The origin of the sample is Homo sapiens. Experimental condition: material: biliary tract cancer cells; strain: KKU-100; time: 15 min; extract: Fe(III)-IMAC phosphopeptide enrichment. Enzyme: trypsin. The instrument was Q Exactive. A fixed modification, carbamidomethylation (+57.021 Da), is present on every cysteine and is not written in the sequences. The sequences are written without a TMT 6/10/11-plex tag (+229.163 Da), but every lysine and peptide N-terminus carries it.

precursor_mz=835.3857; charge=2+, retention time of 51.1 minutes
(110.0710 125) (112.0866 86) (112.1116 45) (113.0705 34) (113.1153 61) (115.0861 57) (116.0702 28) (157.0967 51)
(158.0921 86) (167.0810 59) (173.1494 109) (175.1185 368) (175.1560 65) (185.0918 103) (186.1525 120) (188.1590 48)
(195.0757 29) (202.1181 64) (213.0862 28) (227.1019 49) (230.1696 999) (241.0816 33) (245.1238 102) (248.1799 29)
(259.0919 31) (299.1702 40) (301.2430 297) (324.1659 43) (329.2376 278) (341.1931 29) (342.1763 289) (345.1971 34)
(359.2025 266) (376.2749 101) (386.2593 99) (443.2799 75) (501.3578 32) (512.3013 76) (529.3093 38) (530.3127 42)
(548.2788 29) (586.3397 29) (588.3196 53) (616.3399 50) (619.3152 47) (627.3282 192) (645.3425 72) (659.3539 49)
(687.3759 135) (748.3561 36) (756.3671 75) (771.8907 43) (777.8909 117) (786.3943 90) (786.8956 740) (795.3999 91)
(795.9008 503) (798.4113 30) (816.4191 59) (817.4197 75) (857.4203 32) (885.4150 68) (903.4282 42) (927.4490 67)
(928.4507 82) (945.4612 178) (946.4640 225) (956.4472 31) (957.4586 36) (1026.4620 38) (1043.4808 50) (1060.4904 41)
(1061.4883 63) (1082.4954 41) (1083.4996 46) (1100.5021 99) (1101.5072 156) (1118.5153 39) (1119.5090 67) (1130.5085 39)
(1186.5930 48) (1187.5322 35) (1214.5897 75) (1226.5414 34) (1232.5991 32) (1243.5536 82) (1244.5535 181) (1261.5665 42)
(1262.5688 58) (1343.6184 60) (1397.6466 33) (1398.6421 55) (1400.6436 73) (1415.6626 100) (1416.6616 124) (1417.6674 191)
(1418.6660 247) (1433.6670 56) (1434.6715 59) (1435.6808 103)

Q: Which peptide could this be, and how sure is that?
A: VGGS[Phospho]DEEASGIPSR
Confidence: 99%

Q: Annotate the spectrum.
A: imm(R-17) (112.0866), y(1)-17 (158.0921), y(1) (175.1185), intact tag (230.1696), y(2)-17 (245.1238), a(1) (301.2430), b(1) (329.2376), y(3)-18 (341.1931), y(3)-17 (342.1763), y(3) (359.2025), b(2) (386.2593), b(3) (443.2799), b(4)-98 (512.3013), y(5) (529.3093), y(6) (616.3399), b(5)-98 (627.3282), y(7) (687.3759), b(6)-98 (756.3671), prec-98^2+ (786.3943), y(8)-18 (798.4113), y(8) (816.4191), b(7)-98 (885.4150), y(9)-18 (927.4490), y(9) (945.4612), b(8)-98 (956.4472), b(8)-98 iso1 (957.4586), b(9)-98 (1043.4808), y(10) (1060.4904), b(10)-98 (1100.5021), y(13)-98 (1243.5536)

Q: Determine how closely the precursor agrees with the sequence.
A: The expected m/z is 835.3852, making the error +0.6 ppm.